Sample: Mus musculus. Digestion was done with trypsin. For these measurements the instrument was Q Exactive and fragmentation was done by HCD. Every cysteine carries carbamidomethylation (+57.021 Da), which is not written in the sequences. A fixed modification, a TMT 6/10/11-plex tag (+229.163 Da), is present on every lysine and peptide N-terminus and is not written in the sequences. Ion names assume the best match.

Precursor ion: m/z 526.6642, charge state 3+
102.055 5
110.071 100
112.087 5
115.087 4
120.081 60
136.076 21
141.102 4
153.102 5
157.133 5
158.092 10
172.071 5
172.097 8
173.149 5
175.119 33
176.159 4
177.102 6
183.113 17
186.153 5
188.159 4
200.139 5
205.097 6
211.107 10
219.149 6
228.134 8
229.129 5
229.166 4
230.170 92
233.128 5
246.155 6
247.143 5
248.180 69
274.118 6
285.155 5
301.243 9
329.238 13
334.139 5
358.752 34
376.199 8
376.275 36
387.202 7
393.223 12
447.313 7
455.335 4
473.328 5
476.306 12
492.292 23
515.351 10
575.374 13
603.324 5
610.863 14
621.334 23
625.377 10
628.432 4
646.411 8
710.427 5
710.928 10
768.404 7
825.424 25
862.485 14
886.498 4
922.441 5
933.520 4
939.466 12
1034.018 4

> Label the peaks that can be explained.
376.275 [y_1], 358.752 [y_4++], 625.377 [y_9++], 329.238 [b_1], 476.306 [b_2], 575.374 [b_3], 646.411 [b_4], 862.485 [b_6], 933.520 [b_7], 515.351 [y_2-NH3], 628.432 [y_3-NH3], 301.243 [a_1], 112.087 [immonium R-NH3], 120.081 [immonium F], 230.170 [tag ion]

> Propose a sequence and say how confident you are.
VFVATDAIRK - very strong, 99%